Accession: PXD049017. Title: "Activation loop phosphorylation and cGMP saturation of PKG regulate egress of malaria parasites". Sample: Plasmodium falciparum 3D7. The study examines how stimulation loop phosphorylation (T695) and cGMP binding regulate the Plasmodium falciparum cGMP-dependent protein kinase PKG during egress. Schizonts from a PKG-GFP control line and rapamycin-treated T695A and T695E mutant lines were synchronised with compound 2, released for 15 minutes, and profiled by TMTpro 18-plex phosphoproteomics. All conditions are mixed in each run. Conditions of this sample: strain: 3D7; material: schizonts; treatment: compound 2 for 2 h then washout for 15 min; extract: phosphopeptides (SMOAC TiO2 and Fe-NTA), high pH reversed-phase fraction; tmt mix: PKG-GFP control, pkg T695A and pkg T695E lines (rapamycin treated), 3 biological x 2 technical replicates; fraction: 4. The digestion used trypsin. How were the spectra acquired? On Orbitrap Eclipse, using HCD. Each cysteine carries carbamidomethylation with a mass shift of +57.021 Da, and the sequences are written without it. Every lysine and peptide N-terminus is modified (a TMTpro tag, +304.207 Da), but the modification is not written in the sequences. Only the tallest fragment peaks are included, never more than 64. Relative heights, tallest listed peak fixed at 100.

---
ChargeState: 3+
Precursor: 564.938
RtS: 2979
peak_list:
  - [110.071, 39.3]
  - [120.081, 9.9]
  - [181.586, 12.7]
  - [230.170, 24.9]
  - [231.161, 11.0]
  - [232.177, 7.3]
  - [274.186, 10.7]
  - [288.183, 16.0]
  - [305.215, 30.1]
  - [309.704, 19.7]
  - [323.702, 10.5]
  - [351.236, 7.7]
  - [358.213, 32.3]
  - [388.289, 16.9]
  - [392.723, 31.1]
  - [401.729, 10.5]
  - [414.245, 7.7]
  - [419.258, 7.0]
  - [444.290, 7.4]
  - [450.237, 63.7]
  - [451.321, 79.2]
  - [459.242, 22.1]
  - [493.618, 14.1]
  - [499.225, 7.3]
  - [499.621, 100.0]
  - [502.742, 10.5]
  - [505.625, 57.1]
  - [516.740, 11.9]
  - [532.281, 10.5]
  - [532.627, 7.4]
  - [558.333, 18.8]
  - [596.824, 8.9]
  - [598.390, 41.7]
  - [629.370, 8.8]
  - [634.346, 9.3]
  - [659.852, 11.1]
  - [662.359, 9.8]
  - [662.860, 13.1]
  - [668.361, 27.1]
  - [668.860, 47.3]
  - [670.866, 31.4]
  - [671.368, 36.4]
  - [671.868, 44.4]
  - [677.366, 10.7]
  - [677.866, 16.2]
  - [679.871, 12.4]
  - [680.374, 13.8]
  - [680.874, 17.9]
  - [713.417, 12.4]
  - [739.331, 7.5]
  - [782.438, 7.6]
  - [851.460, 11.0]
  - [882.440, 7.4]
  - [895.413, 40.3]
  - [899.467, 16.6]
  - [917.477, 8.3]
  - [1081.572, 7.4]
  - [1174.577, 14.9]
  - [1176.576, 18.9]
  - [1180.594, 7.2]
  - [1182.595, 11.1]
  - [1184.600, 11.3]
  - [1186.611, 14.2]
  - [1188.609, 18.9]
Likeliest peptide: RNAS[+79.9663]S[+79.9663]DFK 99%
Modifications: phosphorylation on S4 and phosphorylation on S5; Molecular formula: C54[13C]14H113N15[15N]4O26P2; Theoretical neutral mass: 1691.7930 Da; Intensity explained: 23%; Bond coverage: 6 of 7; Protein: Serine/arginine-rich splicing factor 4 (PF3D7_1022400, Q8IJI0); Position in protein: 365-372; Taxon: Plasmodium falciparum; Observed mass: 1691.792 Da
Fragment matches:
451.32	y1+
598.39	y2+
713.42	y3+
231.16	b1++
288.18	b2++
323.70	b3++
782.44	y4-H3PO4+
558.33	b2-NH3+
629.37	b3-NH3+
358.21	b4-H3PO4++
499.23	b6-H3PO4++
532.28	precursor-H3PO4+++
120.08	immonium F
305.22	cleaved tag